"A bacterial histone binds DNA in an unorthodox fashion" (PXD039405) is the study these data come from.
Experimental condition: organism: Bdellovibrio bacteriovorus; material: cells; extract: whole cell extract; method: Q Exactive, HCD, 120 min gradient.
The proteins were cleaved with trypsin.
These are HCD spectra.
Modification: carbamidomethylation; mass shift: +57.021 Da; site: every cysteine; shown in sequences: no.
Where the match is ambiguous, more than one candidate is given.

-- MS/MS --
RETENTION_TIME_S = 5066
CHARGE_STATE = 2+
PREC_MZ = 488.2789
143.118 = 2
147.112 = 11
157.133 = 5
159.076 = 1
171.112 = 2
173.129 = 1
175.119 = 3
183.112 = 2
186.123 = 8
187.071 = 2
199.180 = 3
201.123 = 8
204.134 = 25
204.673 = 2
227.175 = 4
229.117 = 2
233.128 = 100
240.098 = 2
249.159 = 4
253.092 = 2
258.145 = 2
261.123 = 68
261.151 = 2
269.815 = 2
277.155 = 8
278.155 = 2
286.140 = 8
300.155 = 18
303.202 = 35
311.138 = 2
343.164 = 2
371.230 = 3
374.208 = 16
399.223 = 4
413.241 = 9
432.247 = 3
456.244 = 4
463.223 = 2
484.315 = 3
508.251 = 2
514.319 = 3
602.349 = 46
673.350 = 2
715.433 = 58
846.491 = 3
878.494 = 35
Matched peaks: LG-CO internal at 143.118, y1 at 147.112, GE-CO internal at 159.076, LG internal at 171.112, y2-H2O at 186.123, GE internal at 187.071, IL-CO internal at 199.180, EV-CO internal at 201.123, y2 at 204.134, IL internal at 227.175, EV internal at 229.117, a2 at 233.128, YI-CO internal at 249.159, b2 at 261.123, YI internal at 277.155, GEV internal at 286.140, LGE internal at 300.155, y3 at 303.202, b3 at 374.208, LGEV internal at 399.223, ILGE internal at 413.241, y4 at 432.247, y6 at 602.349, b6 at 673.350, y7 at 715.433, y8 at 878.494
Assignment: PYILGEVGK
Certainty: 99%
Alternatives: none close
Modifications: none
Chemical formula: C46H74N10O13
Calculated mass: 974.5437 Da
Bonds covered: 7 of 8
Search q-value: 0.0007
From protein: Uncharacterized protein (B9G79_06090, A0A1Z3N6U2)
Taxon: Bdellovibrio bacteriovorus
Stretches of unproven order: L4-G5